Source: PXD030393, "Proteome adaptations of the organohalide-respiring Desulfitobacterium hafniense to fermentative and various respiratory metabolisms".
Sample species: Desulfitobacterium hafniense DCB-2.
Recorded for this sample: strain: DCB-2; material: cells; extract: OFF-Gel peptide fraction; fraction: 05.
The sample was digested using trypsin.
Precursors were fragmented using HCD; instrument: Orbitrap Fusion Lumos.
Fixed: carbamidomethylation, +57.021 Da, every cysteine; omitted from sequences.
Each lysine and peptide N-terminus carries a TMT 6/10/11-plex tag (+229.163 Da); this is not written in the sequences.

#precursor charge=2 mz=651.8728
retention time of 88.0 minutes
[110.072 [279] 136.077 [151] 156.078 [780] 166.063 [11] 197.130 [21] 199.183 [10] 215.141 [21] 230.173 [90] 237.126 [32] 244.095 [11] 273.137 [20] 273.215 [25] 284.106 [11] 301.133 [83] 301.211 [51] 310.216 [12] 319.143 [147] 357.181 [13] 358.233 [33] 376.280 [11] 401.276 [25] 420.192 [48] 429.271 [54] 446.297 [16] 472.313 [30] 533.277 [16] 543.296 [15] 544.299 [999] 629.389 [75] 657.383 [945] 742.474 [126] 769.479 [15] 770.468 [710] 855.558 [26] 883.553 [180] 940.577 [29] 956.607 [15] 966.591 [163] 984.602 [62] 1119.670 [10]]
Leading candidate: QADLISDRR
Assignment confidence: low
Explained peaks: intact tag (230.173), b1 (358.233), a2 (401.276), b2 (429.271), b3 (544.299), a4 (629.389), b4 (657.383), a5 (742.474), b5 (770.468)